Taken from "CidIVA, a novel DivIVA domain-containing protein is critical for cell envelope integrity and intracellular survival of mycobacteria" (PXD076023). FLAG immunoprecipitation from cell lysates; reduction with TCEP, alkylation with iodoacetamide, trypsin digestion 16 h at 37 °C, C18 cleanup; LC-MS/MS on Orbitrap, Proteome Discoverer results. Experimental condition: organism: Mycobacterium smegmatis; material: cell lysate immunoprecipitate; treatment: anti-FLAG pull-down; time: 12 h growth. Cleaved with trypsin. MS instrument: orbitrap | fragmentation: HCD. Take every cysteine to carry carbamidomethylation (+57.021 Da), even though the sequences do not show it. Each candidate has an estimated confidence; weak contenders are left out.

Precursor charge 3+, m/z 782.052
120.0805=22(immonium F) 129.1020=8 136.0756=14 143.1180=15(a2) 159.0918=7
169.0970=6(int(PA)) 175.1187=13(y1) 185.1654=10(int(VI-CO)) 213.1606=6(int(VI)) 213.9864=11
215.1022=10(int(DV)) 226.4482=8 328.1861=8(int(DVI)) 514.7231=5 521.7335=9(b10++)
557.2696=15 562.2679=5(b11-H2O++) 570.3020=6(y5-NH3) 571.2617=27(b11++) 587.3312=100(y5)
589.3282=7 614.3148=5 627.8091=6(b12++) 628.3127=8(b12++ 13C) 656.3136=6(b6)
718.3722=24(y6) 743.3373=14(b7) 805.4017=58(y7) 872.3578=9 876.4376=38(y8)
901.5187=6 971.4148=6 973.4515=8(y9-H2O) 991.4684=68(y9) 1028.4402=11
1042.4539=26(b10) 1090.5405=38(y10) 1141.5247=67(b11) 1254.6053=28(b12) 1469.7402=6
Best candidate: GISNFHSPSDVIVDASMPAMIR (high, 99%)
Molecular formula: C101H162N28O32S2; Cleavages seen: 11 of 21; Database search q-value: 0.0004; Precursor neutral mass: 2343.134 Da